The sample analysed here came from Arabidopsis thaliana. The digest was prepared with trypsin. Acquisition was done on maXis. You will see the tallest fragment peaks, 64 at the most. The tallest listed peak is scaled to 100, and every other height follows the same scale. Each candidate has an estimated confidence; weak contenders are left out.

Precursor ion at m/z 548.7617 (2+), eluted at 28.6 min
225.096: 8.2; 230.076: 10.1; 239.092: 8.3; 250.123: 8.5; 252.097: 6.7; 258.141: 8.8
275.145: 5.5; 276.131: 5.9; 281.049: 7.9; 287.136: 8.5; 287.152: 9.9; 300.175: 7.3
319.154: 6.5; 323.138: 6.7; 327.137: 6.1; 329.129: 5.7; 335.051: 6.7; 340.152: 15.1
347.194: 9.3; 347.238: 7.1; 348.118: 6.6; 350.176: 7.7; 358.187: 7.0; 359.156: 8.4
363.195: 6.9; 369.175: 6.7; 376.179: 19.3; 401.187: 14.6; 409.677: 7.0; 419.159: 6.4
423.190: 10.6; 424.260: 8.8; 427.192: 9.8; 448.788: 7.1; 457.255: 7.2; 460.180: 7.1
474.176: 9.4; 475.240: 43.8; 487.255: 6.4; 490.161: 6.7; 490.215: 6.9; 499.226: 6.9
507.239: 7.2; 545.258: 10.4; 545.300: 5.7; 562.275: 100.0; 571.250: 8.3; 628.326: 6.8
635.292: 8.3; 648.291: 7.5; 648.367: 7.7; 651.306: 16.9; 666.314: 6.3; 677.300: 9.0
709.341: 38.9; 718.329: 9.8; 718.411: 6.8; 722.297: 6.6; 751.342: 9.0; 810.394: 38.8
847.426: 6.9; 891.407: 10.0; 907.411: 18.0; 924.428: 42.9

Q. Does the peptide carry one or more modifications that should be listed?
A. The answer is no.

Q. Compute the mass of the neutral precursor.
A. 1095.509 Da, the result of (m/z minus 1.00728) times 2.

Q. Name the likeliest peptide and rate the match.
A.
1. ATNTFSGGWR (firm)

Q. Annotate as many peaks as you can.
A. {"y4": 475.240, "y5": 562.275, "y6": 709.341, "y7": 810.394, "y8": 924.428, "b3": 287.136, "y3-NH3": 401.187, "y5-NH3": 545.258, "y8-NH3": 907.411, "b8-H2O": 718.329}

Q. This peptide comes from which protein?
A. ABC transporter F family member 3 (ABCF3, Q8H0V6), residues 336 to 345; number of other genes with the same peptide: 2.